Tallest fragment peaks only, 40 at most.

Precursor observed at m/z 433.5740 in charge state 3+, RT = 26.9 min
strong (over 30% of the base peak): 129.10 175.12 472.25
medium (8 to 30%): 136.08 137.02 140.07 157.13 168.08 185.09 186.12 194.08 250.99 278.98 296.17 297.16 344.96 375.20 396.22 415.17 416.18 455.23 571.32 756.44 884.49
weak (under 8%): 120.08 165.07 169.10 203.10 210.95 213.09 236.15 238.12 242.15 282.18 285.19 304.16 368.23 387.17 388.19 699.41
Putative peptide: ETAIQGKVPAER, 0.99
Mods: none; Monoisotopic mass: 1297.6990 Da; Precursor mass error: +0.9 ppm; Intensity explained: 41%; Bond coverage: 8 of 11; Precursor neutral mass: 1297.700 Da
Matched peaks:
175.12 y1
203.10 a2
213.09 b2-H2O
285.19 internal-GKV
304.16 y2
375.20 y3
455.23 y4-NH3
472.25 y4
571.32 y5
699.41 y6
756.44 y7
884.49 y8

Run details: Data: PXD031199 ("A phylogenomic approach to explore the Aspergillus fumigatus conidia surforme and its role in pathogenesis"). Sample conditions: material: conidial surface peptides (trypsin shaving); medium: potato dextrose agar. The peptides come from proteins digested with trypsin. Instrument of acquisition: Q Exactive HF.